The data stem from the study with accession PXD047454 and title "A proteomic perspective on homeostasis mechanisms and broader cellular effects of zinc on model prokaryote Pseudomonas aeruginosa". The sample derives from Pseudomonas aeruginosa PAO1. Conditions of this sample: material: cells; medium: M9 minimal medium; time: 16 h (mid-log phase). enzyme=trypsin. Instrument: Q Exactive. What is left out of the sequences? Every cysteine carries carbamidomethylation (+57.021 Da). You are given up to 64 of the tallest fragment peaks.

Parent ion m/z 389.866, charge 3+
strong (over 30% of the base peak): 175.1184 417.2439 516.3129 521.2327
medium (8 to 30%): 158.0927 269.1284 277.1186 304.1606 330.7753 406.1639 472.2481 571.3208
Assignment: KGGYDMVIER
Estimated probability: 99%
Matched intensity: 78%
Cleavages seen: 5 of 9
From protein: Skp-like protein (PA3647, Q9HXY5)
Position in protein: 135-144
Protein's organism: Pseudomonas aeruginosa
Stretches of unproven order: K1-D5
Peak assignments: y1 = 175.1184, y2 = 304.1606, y3 = 417.2439, y4 = 516.3129, b5 = 521.2327, y1-NH3 = 158.0927